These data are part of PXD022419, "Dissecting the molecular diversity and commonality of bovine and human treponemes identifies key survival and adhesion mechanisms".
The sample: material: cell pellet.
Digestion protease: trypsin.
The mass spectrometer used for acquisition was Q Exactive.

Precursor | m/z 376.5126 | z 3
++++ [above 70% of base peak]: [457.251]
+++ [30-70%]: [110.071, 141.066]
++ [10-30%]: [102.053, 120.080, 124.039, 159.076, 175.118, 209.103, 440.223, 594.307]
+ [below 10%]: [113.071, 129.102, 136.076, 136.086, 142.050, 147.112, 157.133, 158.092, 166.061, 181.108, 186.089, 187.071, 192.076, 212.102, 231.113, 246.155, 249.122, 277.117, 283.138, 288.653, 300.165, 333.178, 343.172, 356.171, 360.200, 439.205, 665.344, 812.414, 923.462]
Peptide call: GEEFAHPNAR (99%)
Mods: none
Formula: C48H70N16O16
Theoretical neutral mass: 1126.5156 Da
Mass error: +0.4 ppm
Backbone bonds with an ion: 8 of 9
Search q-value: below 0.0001
Peak annotations: imm. H (110.071); imm. F (120.080); y1-NH3 (158.092); a2 (159.076); y1 (175.118); AH-CO internal (181.108); b2 (187.071); AH internal (209.103); PN internal (212.102); y2 (246.155); EF-CO internal (249.122); EF internal (277.117); PNA internal (283.138); y6 2+ (333.178); y3-NH3 (343.172); FAH internal (356.171); y3 (360.200); y4-NH3 (440.223); y4 (457.251); y5 (594.307); y6 (665.344); y7 (812.414)